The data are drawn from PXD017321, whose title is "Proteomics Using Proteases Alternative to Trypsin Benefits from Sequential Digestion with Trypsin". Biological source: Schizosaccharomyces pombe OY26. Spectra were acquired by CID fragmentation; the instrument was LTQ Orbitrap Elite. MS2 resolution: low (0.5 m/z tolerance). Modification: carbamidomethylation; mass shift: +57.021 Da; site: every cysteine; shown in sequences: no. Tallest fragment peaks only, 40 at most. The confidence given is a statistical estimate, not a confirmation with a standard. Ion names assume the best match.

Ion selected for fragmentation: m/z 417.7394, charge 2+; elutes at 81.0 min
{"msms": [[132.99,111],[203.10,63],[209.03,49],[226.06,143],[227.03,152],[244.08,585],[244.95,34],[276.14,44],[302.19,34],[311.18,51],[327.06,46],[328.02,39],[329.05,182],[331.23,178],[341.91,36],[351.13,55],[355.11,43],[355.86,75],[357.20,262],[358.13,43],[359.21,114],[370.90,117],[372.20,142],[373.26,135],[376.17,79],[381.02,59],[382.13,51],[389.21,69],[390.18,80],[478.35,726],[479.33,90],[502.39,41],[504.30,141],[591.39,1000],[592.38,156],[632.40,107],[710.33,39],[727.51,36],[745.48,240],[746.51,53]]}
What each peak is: 203.10 = y2; 331.23 = y3; 478.35 = y4; 591.39 = y5; 244.08 = b2; 357.20 = b3; 504.30 = b4; 632.40 = b5; 745.48 = b6; 226.06 = b2-H2O; 227.03 = b2-NH3; 727.51 = b6-H2O; 358.13 = b3+i; 479.33 = y4+i; 592.38 = y5+i; 746.51 = b6+i
ID: DQLFKIA
Conf.: confident, 99%
Other possibilities: none in contention
Modifications: none
Elemental formula: C39H63N9O11
Precursor mass error: -0.5 ppm
Explained intensity: 70%
Bonds covered: 5 of 6
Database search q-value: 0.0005
Species: Schizosaccharomyces pombe
Observed mass: 833.464 Da
Residues whose order the peaks leave open: D1-Q2